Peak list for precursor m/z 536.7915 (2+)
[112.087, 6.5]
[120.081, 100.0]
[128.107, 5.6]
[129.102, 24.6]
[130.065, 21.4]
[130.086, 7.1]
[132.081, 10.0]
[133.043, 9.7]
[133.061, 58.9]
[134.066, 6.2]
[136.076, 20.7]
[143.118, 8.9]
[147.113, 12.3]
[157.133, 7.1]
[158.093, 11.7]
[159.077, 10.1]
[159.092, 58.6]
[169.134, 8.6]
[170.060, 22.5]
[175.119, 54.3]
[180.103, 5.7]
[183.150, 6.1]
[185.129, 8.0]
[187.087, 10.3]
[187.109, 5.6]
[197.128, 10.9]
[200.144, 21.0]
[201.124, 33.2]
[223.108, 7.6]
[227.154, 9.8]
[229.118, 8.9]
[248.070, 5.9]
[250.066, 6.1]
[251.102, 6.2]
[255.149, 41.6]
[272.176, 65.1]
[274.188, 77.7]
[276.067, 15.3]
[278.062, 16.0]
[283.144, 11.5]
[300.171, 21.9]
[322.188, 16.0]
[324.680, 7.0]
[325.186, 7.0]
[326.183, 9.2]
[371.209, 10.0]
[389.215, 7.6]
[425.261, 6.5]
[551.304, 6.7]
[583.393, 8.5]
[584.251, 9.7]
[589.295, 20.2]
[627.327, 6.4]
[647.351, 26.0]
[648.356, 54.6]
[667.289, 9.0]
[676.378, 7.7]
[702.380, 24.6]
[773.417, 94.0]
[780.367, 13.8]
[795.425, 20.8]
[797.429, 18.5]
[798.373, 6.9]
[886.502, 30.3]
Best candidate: WLALAEDVR (99%)
Elemental formula: C49H77N13O14
Monoisotopic mass: 1071.5713 Da
Explained intensity: 38%
Backbone bonds with an ion: 7 of 8
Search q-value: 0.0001
Measured neutral mass: 1071.568 Da
Peak assignments:
[112.087, 6.5] <immonium R-NH3>
[120.081, 100.0] <?>
[128.107, 5.6] <?>
[129.102, 24.6] <?>
[130.065, 21.4] <?>
[130.086, 7.1] <?>
[132.081, 10.0] <?>
[133.043, 9.7] <?>
[133.061, 58.9] <?>
[134.066, 6.2] <?>
[136.076, 20.7] <?>
[143.118, 8.9] <?>
[147.113, 12.3] <?>
[157.133, 7.1] <?>
[158.093, 11.7] <y1-NH3>
[159.077, 10.1] <?>
[159.092, 58.6] <immonium W>
[169.134, 8.6] <?>
[170.060, 22.5] <?>
[175.119, 54.3] <y1>
[180.103, 5.7] <?>
[183.150, 6.1] <?>
[185.129, 8.0] <?>
[187.087, 10.3] <?>
[187.109, 5.6] <?>
[197.128, 10.9] <?>
[200.144, 21.0] <?>
[201.124, 33.2] <?>
[223.108, 7.6] <?>
[227.154, 9.8] <?>
[229.118, 8.9] <?>
[248.070, 5.9] <?>
[250.066, 6.1] <?>
[251.102, 6.2] <?>
[255.149, 41.6] <?>
[272.176, 65.1] <a2>
[274.188, 77.7] <y2>
[276.067, 15.3] <?>
[278.062, 16.0] <?>
[283.144, 11.5] <?>
[300.171, 21.9] <b2>
[322.188, 16.0] <?>
[324.680, 7.0] <?>
[325.186, 7.0] <?>
[326.183, 9.2] <?>
[371.209, 10.0] <b3>
[389.215, 7.6] <y3>
[425.261, 6.5] <?>
[551.304, 6.7] <?>
[583.393, 8.5] <?>
[584.251, 9.7] <?>
[589.295, 20.2] <y5>
[627.327, 6.4] <?>
[647.351, 26.0] <?>
[648.356, 54.6] <?>
[667.289, 9.0] <?>
[676.378, 7.7] <?>
[702.380, 24.6] <y6>
[773.417, 94.0] <y7>
[780.367, 13.8] <?>
[795.425, 20.8] <?>
[797.429, 18.5] <?>
[798.373, 6.9] <?>
[886.502, 30.3] <y8>

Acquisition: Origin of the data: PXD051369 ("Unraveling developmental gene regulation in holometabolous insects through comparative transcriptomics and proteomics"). The sample was obtained from Bombyx mori. The sample: material: whole animal; time: pupa, day 3 post-pupation; stage: pupa. The protein sample was treated with trypsin for digestion. Spectra were acquired by HCD fragmentation; the instrument was Orbitrap Exploris 480.